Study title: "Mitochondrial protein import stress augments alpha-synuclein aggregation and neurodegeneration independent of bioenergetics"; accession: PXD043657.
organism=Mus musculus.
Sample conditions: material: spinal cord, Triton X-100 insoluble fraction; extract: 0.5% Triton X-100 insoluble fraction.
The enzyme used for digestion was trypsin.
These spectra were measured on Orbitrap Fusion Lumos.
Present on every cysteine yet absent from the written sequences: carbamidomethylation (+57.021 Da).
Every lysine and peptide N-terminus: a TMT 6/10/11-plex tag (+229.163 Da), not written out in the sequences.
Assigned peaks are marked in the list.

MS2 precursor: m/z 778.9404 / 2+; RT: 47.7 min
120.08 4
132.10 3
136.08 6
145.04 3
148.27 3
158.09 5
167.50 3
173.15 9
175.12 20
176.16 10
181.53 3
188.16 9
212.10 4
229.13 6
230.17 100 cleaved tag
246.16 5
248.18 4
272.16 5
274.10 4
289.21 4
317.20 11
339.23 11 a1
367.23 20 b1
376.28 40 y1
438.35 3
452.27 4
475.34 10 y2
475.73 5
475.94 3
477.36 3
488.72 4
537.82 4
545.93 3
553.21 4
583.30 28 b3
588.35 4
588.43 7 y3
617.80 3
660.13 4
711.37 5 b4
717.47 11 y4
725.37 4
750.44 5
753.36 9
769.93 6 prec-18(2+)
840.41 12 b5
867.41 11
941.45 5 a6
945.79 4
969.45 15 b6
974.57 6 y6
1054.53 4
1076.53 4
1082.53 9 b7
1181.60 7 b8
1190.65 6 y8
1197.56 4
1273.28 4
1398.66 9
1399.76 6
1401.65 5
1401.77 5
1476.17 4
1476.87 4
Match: HTDQEELVK
Probability: 0.99
Modifications: only the fixed ones
Formula: C62[13C]8H115N15[15N]2O22
Calculated mass: 1555.8612 Da
Explained intensity: 55%
Backbone bonds with an ion: 7 of 8
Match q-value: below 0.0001
Protein match: Collagen alpha-3(VI) chain (Col6a3, E9PWQ3)
Protein's organism: Mus musculus
Neutral mass: 1555.866 Da
Probable second peptide in the scan: SYSGENTASAIAR, charge 2, m/z 778.40; its peaks: 175.12 -> y1, 246.16 -> y2, 588.35 -> y6, 753.36 -> b5, 867.41 -> b6, 1076.53 -> y11, 1197.56 -> b10